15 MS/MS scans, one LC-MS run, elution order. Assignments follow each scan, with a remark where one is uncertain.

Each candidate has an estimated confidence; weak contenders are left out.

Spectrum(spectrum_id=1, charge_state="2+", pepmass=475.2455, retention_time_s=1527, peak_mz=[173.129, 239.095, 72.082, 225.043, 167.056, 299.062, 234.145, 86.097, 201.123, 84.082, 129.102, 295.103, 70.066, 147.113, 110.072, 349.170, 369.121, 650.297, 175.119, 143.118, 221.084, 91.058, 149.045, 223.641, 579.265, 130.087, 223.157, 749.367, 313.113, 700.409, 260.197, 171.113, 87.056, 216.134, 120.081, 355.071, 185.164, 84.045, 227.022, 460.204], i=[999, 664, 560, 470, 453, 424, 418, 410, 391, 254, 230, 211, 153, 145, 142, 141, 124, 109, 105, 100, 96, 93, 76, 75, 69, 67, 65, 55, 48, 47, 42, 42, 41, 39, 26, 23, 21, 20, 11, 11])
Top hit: SLVATEN(deam)SK
Conf.: 0.99
Chemical formula: C39H68N10O17
Residues the ladder does not order: S1-L2, T5-E6
Fragment ions:
- imm. V, 72.082
- imm. E-H2O, 84.045
- imm. K-NH3, 84.082
- imm. L/I, 86.097
- y1-H2O, 129.102
- y1-NH3, 130.087
- int(VA-CO), 143.118
- y1, 147.113
- int(VA), 171.113
- a2, 173.129
- b2, 201.123
- y2-H2O, 216.134
- y2, 234.145
- y3, 349.170
- y4-H2O, 460.204
- y5, 579.265
- y6, 650.297
- y7, 749.367

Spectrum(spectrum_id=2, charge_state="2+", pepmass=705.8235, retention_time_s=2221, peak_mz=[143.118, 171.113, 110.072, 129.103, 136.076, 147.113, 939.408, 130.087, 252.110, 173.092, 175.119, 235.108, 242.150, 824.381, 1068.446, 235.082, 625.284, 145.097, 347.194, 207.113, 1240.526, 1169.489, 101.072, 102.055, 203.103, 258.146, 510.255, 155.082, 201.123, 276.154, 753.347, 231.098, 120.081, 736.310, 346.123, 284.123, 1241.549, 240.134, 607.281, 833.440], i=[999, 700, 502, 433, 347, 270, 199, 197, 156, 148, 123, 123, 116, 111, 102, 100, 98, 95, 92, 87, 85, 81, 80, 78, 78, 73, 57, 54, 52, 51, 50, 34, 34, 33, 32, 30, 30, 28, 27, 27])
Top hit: AVATEDAQS(fo)YAEK
Conf.: 0.90
Chemical formula: C59H91N15O25
Residues the ladder does not order: A1-V2
Fragment ions:
- imm. Q, 101.072
- imm. E, 102.055
- y1-H2O, 129.103
- y1-NH3, 130.087
- imm. Y, 136.076
- a2, 143.118
- int(AT-CO), 145.097
- y1, 147.113
- int(AT-H2O), 155.082
- b2, 171.113
- int(AT), 173.092
- int(TE-CO), 203.103
- int(YA-CO), 207.113
- int(TE), 231.098
- int(YA), 235.108
- b3, 242.150
- y2-H2O, 258.146
- y2, 276.154
- int(TED), 346.123
- y3, 347.194
- y4, 510.255
- y5-H2O, 607.281
- y5, 625.284
- y6-NH3, 736.310
- y6, 753.347
- y7, 824.381
- y8, 939.408
- y9, 1068.446
- y10, 1169.489
- y11, 1240.526

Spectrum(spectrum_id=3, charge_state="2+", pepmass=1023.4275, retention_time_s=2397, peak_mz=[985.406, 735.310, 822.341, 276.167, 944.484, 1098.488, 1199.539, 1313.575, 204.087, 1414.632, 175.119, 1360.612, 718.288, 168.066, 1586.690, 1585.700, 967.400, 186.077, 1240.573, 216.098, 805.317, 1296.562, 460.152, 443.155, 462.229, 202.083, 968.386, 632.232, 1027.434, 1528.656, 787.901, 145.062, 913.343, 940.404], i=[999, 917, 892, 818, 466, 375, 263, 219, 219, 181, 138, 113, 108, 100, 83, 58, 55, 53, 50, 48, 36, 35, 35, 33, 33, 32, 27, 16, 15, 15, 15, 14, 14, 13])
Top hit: GDSGGSGNTNTIYSPC(cam)SDTR
Conf.: 0.99
Chemical formula: C79H124N26O36S
Residues the ladder does not order: G1-S6, G7-N8, P15-D18
Fragment ions:
- a2, 145.062
- y1, 175.119
- int(SGG), 202.083
- int(NT), 216.098
- y2, 276.167
- b6-H2O, 443.155
- int(PC(cam)SD), 460.152
- b8, 632.232
- y6-NH3, 718.288
- y6, 735.310
- y7-NH3, 805.317
- y7, 822.341
- y8-H2O, 967.400
- y8-NH3, 968.386
- y8, 985.406
- y9, 1098.488
- y10, 1199.539
- y11-NH3, 1296.562
- y11, 1313.575
- y12, 1414.632
- y14, 1585.700
- y14 13C, 1586.690

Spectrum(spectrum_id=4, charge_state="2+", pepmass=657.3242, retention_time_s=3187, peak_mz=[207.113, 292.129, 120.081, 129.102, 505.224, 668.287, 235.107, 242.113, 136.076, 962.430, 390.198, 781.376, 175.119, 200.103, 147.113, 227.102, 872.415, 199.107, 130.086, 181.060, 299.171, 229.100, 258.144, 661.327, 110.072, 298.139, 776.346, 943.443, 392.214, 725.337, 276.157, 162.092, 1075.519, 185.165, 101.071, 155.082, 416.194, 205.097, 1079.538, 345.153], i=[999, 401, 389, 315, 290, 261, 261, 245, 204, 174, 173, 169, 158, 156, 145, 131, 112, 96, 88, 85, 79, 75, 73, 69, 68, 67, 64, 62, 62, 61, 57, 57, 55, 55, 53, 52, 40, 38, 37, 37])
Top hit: SFGAAVIYN(deam)NEK
Conf.: 0.95
Runners-up: SFGAAVIYNN(deam)EK (0.05)
Chemical formula: C59H88N14O20
Residues the ladder does not order: S1-F2, A4-V6
Fragment ions, taking the likeliest candidate:
- imm. F, 120.081
- y1-H2O, 129.102
- y1-NH3, 130.086
- imm. Y, 136.076
- y1, 147.113
- int(GAA), 200.103
- int(FG), 205.097
- a2, 207.113
- b2, 235.107
- y2-H2O, 258.144
- y2, 276.157
- b3, 292.129
- int(GAAV), 299.171
- b4-H2O, 345.153
- y3, 390.198
- b5-H2O, 416.194
- y4, 505.224
- y5, 668.287
- y6, 781.376
- y10, 1079.538

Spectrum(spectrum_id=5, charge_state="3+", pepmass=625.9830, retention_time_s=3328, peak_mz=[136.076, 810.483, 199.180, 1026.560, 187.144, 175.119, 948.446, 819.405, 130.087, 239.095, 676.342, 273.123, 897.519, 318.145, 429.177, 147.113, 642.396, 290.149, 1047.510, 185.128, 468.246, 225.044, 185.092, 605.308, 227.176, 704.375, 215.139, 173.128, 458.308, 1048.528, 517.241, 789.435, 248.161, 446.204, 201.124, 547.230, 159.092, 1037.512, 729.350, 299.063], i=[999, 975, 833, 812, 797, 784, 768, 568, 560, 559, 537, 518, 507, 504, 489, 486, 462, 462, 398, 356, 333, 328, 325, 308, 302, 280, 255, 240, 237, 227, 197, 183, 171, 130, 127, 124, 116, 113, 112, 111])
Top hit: (+26)-QYQALGGGANTIAHGYTK
Conf.: 0.90
Residues the ladder does not order: Q1-Y2, L5-I12, G15-Y16
Fragment ions:
- y1-NH3, 130.087
- imm. Y, 136.076
- y1, 147.113
- y2, 248.161
- a2, 290.149
- b2, 318.145
- b3-NH3, 429.177
- b3, 446.204
- y4, 468.246
- b4, 517.241
- y5, 605.308
- y6, 676.342

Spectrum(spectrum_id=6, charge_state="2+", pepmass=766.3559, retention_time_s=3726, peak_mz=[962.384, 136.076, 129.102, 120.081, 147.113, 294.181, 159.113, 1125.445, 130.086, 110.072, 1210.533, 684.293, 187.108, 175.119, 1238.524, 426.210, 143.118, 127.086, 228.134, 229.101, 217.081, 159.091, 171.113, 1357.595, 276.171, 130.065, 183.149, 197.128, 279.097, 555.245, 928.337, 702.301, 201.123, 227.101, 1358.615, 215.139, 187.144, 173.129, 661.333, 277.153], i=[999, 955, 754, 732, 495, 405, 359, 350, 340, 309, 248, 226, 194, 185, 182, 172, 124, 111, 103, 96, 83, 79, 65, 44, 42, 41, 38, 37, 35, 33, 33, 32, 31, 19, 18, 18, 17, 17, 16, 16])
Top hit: RPD(cam)EEYDYLFK
Conf.: 0.70
Fragment ions:
- imm. F, 120.081
- y1-H2O, 129.102
- y1-NH3, 130.086
- imm. Y, 136.076
- y1, 147.113
- y2-H2O, 276.171
- y2-NH3, 277.153
- int(YD), 279.097
- y2, 294.181
- b3, 426.210
- b4, 555.245
- b5, 684.293
- b7, 962.384
- b8, 1125.445
- a9, 1210.533
- b9, 1238.524
- y10-H2O, 1357.595

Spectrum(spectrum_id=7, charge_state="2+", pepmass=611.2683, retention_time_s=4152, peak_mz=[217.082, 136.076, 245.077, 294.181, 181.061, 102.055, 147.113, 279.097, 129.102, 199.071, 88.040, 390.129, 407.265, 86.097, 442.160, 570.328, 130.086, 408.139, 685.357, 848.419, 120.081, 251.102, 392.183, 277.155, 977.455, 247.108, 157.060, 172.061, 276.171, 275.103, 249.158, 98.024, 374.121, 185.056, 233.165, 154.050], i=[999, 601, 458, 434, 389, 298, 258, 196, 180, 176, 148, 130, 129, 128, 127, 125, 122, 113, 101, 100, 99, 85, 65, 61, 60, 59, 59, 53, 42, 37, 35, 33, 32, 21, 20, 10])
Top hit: DEEYDYLFK
Conf.: 0.99
Chemical formula: C57H76N10O20
Residues the ladder does not order: D1-E2
Fragment ions:
- imm. L/I, 86.097
- a1, 88.040
- imm. E, 102.055
- imm. F, 120.081
- y1-H2O, 129.102
- y1-NH3, 130.086
- imm. Y, 136.076
- y1, 147.113
- a2, 217.082
- b2, 245.077
- int(YD-CO), 251.102
- y2-H2O, 276.171
- y2-NH3, 277.155
- int(YD), 279.097
- y2, 294.181
- b3, 374.121
- int(EYD-H2O), 390.129
- int(DYL), 392.183
- y3, 407.265
- int(EYD), 408.139
- int(YDY), 442.160
- y4, 570.328
- y5, 685.357
- y6, 848.419
- y7, 977.455

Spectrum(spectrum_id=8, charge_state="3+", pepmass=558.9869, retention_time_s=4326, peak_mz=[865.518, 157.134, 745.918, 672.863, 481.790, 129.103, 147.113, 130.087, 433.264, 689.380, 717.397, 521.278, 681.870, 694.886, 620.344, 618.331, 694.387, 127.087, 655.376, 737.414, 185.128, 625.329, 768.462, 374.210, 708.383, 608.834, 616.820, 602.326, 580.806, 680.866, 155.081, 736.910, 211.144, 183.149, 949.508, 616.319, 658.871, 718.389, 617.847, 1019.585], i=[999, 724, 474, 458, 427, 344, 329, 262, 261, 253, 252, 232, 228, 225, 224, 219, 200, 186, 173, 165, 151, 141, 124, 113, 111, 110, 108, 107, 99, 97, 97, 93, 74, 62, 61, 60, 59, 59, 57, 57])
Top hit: AILNSVKPELLQALK plus a calcium ion in place of two protons (+37.947 Da), site not determined
Conf.: 0.90
Fragment ions:
- y1-H2O, 129.103
- y1-NH3, 130.087
- y1, 147.113
- a2, 157.134
- b2, 185.128
- b11^2, 608.834
- b12^2, 672.863
- y12-NH3^2, 680.866
- y12^2, 689.380
- b13^2, 708.383
- y13-H2O^2, 736.910
- y13-NH3^2, 737.414
- y13^2, 745.918
- y8, 949.508

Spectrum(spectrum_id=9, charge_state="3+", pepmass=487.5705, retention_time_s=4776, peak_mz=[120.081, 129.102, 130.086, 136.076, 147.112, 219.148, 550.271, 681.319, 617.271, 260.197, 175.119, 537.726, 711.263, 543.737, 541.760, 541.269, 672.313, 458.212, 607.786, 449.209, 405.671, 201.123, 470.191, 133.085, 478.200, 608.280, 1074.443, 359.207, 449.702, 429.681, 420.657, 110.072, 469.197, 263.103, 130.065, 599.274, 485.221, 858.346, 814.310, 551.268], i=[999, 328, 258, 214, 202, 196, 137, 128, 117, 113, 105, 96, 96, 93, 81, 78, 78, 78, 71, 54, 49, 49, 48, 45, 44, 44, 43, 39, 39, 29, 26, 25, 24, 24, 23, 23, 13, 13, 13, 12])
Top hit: VFDLAPEEYVLK with a calcium ion in place of two protons (+37.947 Da); the site is not settled
Conf.: 0.90
Fragment ions:
- imm. F, 120.081
- y1-H2O, 129.102
- y1-NH3, 130.086
- imm. Y, 136.076
- y1, 147.112
- a2, 219.148
- y2, 260.197
- int(FD), 263.103
- y7-H2O^2, 449.209
- y7-NH3^2, 449.702
- y7^2, 458.212
- y8-NH3^2, 485.221
- y9-H2O^2, 541.269
- y9-NH3^2, 541.760
- y9^2, 550.271
- y10-NH3^2, 599.274
- y10^2, 607.786
- y11-H2O^2, 672.313
- y11^2, 681.319

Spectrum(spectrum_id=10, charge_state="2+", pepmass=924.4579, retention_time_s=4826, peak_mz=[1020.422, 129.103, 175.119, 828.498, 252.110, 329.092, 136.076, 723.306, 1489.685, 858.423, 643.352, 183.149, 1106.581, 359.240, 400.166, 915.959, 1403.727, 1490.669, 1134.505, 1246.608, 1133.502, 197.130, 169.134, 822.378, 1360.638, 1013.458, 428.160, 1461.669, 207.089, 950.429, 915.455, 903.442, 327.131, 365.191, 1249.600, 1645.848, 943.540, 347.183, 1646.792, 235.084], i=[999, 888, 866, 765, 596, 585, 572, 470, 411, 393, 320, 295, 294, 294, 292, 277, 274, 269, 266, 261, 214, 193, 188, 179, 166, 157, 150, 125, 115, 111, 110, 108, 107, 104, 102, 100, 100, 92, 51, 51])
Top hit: C(cam)Q(-nh3)GVGTRYDLLNELAR
Conf.: 0.75
Fragment ions:
- imm. Y, 136.076
- y1, 175.119
- b3, 329.092
- y3, 359.240
- a4, 400.166
- b4, 428.160
- y7, 828.498
- prec-H2O^2, 915.455
- prec-NH3^2, 915.959
- b9, 1020.422
- y9, 1106.581
- b10, 1133.502
- b10 13C, 1134.505
- b11, 1246.608
- b12, 1360.638
- y12-NH3, 1403.727
- b13, 1489.685

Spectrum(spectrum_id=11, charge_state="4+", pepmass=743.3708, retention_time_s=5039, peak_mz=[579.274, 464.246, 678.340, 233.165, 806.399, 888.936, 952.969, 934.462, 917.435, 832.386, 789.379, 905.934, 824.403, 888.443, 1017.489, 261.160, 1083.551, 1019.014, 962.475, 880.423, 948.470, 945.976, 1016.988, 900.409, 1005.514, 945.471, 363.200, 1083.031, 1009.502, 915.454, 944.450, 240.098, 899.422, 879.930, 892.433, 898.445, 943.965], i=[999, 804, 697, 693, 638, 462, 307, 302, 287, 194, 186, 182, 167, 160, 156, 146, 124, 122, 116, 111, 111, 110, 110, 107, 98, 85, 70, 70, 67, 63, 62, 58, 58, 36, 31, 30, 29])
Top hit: FLEQQNQVLQTKWELLQQVDTSTR with a calcium ion in place of two protons (+37.947 Da) (unlocalised)
Conf.: 0.40
Fragment ions:
- a2, 233.165
- b2, 261.160
- y3, 363.200
- y4, 464.246
- y5, 579.274
- y6, 678.340
- y7-NH3, 789.379
- y7, 806.399
- b14^2, 905.934
- y8-NH3, 917.435
- y8, 934.462
- b15^2, 962.475
- b16^2, 1019.014
- b17^2, 1083.031
- b9-NH3, 1083.551

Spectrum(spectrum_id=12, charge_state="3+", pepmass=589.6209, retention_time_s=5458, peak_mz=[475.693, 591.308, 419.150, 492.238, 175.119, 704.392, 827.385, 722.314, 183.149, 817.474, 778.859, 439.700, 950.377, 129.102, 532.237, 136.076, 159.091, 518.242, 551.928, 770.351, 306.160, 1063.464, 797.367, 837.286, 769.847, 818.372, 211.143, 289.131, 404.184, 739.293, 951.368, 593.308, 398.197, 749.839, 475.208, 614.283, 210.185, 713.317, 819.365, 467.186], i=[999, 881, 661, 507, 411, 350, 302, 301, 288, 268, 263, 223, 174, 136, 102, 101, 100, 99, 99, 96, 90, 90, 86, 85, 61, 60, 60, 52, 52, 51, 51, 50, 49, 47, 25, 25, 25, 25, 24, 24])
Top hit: IPLSEQEDLIVWMR plus a calcium ion in place of two protons (+37.947 Da), site not determined
Conf.: 0.90
Fragment ions:
- imm. W, 159.091
- y1, 175.119
- a2, 183.149
- b2, 211.143
- y2-NH3, 289.131
- y2, 306.160
- y3-NH3, 475.208
- y3, 492.238
- y13^3, 551.928
- y4, 591.308
- y9^2, 614.283
- y5, 704.392
- y11-H2O^2, 713.317
- y11^2, 722.314
- y12-H2O^2, 769.847
- y12-NH3^2, 770.351
- y12^2, 778.859
- y6, 817.474
- y13-H2O^2, 818.372
- y13^2, 827.385
- b8, 950.377
- b9, 1063.464

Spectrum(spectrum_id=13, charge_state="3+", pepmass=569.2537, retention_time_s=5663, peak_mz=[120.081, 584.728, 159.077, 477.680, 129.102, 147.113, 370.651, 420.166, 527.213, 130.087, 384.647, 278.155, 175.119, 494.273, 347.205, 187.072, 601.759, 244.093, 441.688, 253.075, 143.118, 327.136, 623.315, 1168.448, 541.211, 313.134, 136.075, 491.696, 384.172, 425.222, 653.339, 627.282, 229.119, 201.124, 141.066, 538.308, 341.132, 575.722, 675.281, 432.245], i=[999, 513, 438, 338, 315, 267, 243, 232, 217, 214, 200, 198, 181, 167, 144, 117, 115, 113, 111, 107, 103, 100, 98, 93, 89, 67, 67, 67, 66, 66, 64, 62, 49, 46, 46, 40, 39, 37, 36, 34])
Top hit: DAGIFPEADVDLFMK with a calcium ion in place of two protons (+37.947 Da); the site is not settled
Conf.: 0.90
Fragment ions:
- imm. F, 120.081
- y1-H2O, 129.102
- y1-NH3, 130.087
- y1, 147.113
- a2, 159.077
- b2, 187.072
- int(DL-CO), 201.124
- int(DL), 229.119
- b3, 244.093
- y2, 278.155
- y3, 425.222
- y4, 538.308
- y10^2, 601.759
- y5, 653.339
- b11, 1168.448

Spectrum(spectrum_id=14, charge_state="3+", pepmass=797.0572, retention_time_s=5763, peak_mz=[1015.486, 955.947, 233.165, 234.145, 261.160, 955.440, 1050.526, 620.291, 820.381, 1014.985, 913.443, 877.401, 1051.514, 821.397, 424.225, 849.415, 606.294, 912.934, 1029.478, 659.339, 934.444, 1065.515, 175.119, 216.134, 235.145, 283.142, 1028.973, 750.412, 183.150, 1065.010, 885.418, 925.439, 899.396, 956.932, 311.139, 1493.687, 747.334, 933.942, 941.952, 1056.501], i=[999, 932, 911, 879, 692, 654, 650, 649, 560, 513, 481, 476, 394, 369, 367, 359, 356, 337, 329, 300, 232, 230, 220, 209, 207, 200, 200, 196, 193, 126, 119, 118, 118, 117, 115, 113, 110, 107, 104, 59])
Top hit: IFYVLNQPPEVWDGGVGFVSK, carrying a potassium ion in place of a proton (+37.956 Da) at an undetermined site
Conf.: 0.40
Fragment ions:
- y2-H2O, 216.134
- a2, 233.165
- y2, 234.145
- b2, 261.160
- b3, 424.225
- b6, 750.412
- y15^2, 820.381
- y16^2, 877.401
- y17-NH3^2, 925.439
- y17^2, 933.942
- y17^2 13C, 934.444
- y10, 1051.514
- y19-NH3^2, 1056.501
- y19^2, 1065.010
- y19^2 13C, 1065.515
- y14-H2O, 1493.687

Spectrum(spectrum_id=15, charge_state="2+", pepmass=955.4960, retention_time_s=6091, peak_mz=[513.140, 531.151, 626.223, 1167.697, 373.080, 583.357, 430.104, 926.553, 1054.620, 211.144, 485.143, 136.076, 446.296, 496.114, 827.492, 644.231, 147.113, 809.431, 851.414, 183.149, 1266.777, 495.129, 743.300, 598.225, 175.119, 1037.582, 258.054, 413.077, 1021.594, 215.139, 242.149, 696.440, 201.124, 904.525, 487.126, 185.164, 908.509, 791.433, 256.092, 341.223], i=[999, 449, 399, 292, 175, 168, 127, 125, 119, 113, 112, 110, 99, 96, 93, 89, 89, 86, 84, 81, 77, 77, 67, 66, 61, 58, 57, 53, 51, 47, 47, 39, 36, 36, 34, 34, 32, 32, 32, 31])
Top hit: C(cam)N(-nh3)DGTLVLQVMLHSLVK
Conf.: 0.75
Fragment ions:
- y1, 147.113
- int(SL), 201.124
- int(TL), 215.139
- int(LQ), 242.149
- b2, 258.054
- b3, 373.080
- b4-NH3, 413.077
- b4, 430.104
- y4, 446.296
- b5-H2O, 513.140
- b5, 531.151
- y5, 583.357
- b6-H2O, 626.223
- b6, 644.231
- y6, 696.440
- b7, 743.300
- y7, 827.492
- y8, 926.553
- y9-NH3, 1037.582
- y9, 1054.620
- y10, 1167.697
- y11, 1266.777

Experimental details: Taxon: Arabidopsis thaliana. Experimental condition: strain: Col-0; material: roots; treatment: naphthyl acetic acid; dose: 5 µM; time: 3 days after treatment (17 days growth); medium: 0.3x Murashige and Skoog, 1% sucrose, liquid; extract: anti-GFP co-immunoprecipitation of crosslinked microsomes. The proteins were cleaved with trypsin. Run on Q Exactive.